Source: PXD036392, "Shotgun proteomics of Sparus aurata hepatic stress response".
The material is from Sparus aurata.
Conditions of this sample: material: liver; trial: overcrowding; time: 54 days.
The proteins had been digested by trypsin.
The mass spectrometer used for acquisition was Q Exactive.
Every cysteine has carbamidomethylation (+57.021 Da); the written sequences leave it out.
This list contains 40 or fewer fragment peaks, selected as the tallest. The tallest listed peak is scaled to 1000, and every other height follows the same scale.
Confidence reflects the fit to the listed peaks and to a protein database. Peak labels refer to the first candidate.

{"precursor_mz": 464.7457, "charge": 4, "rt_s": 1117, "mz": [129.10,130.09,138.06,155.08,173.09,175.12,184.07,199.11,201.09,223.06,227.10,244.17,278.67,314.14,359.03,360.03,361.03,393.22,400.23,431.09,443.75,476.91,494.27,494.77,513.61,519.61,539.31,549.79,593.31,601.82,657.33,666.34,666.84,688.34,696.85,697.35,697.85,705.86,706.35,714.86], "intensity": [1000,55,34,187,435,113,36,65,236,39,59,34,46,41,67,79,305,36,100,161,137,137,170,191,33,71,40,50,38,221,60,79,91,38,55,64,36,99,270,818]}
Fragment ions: 175.12: y1; 400.23: y3; 278.67: y4++; 393.22: y6++; 443.75: y7++; 494.27: y8++; 601.82: y10++; 666.34: y11++; 714.86: y12++; 476.91: y12+++; 519.61: y13+++; 201.09: b2; 539.31: y4-NH3; 549.79: y9-NH3++; 593.31: y10-NH3++; 657.33: y11-H2O++; 705.86: y12-H2O++; 706.35: y12-NH3++; 173.09: a2; 199.11: internal-PE-CO; 227.10: internal-PE; 314.14: internal-PES; 494.77: y8++ isotope; 666.84: y11++ isotope
Possible identities:
1. AEVKPESQTTTQRPQR (confidence 99%)
Share of listed intensity explained: 62%; Bonds covered: 11 of 15